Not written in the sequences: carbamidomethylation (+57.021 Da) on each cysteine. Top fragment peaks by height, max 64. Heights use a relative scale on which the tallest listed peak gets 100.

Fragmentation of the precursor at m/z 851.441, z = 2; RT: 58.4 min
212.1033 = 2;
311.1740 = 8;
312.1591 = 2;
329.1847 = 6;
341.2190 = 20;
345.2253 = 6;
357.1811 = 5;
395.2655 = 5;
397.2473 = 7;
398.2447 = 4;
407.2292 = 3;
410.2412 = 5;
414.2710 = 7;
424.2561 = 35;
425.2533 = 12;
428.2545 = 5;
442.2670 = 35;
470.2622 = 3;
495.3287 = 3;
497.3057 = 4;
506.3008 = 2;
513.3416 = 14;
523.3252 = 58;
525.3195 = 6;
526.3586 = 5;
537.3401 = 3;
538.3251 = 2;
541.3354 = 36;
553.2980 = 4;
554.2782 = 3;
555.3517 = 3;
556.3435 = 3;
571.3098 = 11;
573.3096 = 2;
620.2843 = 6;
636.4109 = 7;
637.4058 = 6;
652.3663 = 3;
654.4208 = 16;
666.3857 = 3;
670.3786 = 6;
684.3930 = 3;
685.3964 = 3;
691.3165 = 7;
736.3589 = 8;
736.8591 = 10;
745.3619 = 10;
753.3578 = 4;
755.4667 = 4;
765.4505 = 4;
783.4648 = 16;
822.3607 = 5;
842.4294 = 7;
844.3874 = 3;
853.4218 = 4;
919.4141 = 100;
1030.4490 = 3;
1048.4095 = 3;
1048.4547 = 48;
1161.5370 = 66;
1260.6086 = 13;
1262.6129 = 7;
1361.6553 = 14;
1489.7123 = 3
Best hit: LVQTVIEPMACDGLR, probability 99%
Mods: only the fixed ones
Calculated monoisotopic mass: 1700.8590 Da
Cleavages seen: 10 of 14
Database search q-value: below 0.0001
Residues whose order the peaks leave open: L1-V2, C11-D12, G13-R15
Labelled peaks:
212.1033 = 2 <n/a>;
311.1740 = 8 <VQT-H2O internal>;
312.1591 = 2 <n/a>;
329.1847 = 6 <VQT internal>;
341.2190 = 20 <b3>;
345.2253 = 6 <y3>;
357.1811 = 5 <n/a>;
395.2655 = 5 <n/a>;
397.2473 = 7 <n/a>;
398.2447 = 4 <n/a>;
407.2292 = 3 <n/a>;
410.2412 = 5 <n/a>;
414.2710 = 7 <a4>;
424.2561 = 35 <b4-H2O>;
425.2533 = 12 <n/a>;
428.2545 = 5 <VQTV internal>;
442.2670 = 35 <b4>;
470.2622 = 3 <n/a>;
495.3287 = 3 <n/a>;
497.3057 = 4 <n/a>;
506.3008 = 2 <n/a>;
513.3416 = 14 <a5>;
523.3252 = 58 <b5-H2O>;
525.3195 = 6 <n/a>;
526.3586 = 5 <n/a>;
537.3401 = 3 <n/a>;
538.3251 = 2 <n/a>;
541.3354 = 36 <b5>;
553.2980 = 4 <n/a>;
554.2782 = 3 <n/a>;
555.3517 = 3 <n/a>;
556.3435 = 3 <n/a>;
571.3098 = 11 <n/a>;
573.3096 = 2 <n/a>;
620.2843 = 6 <y5>;
636.4109 = 7 <b6-H2O>;
637.4058 = 6 <n/a>;
652.3663 = 3 <n/a>;
654.4208 = 16 <b6>;
666.3857 = 3 <n/a>;
670.3786 = 6 <n/a>;
684.3930 = 3 <n/a>;
685.3964 = 3 <n/a>;
691.3165 = 7 <y6>;
736.3589 = 8 <y13-H2O++>;
736.8591 = 10 <y13-H2O++ 13C>;
745.3619 = 10 <y13++>;
753.3578 = 4 <n/a>;
755.4667 = 4 <a7>;
765.4505 = 4 <b7-H2O>;
783.4648 = 16 <b7>;
822.3607 = 5 <y7>;
842.4294 = 7 <parent-H2O++>;
844.3874 = 3 <n/a>;
853.4218 = 4 <n/a>;
919.4141 = 100 <y8>;
1030.4490 = 3 <y9-H2O>;
1048.4095 = 3 <n/a>;
1048.4547 = 48 <y9>;
1161.5370 = 66 <y10>;
1260.6086 = 13 <y11>;
1262.6129 = 7 <n/a>;
1361.6553 = 14 <y12>;
1489.7123 = 3 <y13>

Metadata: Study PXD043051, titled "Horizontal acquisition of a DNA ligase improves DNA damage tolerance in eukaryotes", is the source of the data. The sample was prepared from Adineta vaga. Sample conditions: material: whole animal soluble protein extract. enzyme=trypsin. Note that the instrument was timsTOF Pro.